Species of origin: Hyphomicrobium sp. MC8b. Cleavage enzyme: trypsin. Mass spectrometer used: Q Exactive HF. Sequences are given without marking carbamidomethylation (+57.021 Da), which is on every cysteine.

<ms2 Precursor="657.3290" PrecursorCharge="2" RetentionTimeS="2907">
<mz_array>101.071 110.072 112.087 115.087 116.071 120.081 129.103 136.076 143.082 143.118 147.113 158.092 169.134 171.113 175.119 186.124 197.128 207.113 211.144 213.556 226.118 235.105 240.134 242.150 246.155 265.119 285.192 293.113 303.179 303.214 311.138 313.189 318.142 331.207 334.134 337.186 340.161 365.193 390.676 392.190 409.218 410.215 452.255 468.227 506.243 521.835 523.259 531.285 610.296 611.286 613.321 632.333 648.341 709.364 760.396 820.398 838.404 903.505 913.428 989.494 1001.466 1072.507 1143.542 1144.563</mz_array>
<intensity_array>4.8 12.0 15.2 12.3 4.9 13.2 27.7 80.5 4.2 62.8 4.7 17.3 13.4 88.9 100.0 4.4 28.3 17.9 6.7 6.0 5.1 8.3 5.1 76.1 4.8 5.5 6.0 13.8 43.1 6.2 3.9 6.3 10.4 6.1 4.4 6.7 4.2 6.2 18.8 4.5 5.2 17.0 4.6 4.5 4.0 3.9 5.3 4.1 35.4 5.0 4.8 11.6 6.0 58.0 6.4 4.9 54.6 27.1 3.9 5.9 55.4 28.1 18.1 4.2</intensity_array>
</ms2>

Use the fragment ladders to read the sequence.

The precursor is at m/z 657.3290, its charge is 2+, and its neutral mass is 1312.643 Da.

The y-ion series, read from the C-terminus, with a start of 19.018 (water plus a proton):
y1 175.119: +156.101 = R
y2 246.155: +71.036 = A
y3 409.218: +163.063 = Y
y4 523.259: +114.041 = N
y5 610.296: +87.037 = S
y6 709.364: +99.068 = V
y7 838.404: +129.040 = E
y8 1001.466: +163.062 = Y
y9 1072.507: +71.041 = A
y10 1143.542: +71.035 = A
From the final y ion to the whole peptide (MH+): 170.11 = a mass that would fit A + V, or G + L/I

b ladder, read from the N-terminal end, beginning with a proton (1.007):
b2 171.113: +170.106 = a mass that would fit A + V, or G + L/I
b3 242.150: +71.037 = A
b4 313.189: +71.039 = A

The steps fix <gap 170.106>AAYEVSNYAR, where a mass stands for residues that they leave open.

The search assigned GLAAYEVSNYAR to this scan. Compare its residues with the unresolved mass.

170.106: GL, 170.106 by calculation
Its calculated mass is 1312.641 Da, and the precursor gives 1312.643.

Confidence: confident, 99%
Peaks accounted for: 175.119 = y1, 171.113 = b2, 136.076 = immonium Y, 242.150 = b3, 143.118 = a2, 709.364 = y6, 1001.466 = y8, 838.404 = y7, 610.296 = y5, 1072.507 = y9, 1143.542 = y10, 207.113 = internal-AY-CO, 158.092 = y1-NH3, 112.087 = immonium R-NH3, 293.113 = internal-YE, 115.087 = internal-AA-CO, 235.105 = internal-AY, 313.189 = b4, 285.192 = a4, 265.119 = internal-YE-CO, 523.259 = y4, 409.218 = y3, 820.398 = y7-H2O, 246.155 = y2, 392.190 = y3-NH3, 143.082 = internal-AA, 506.243 = y4-NH3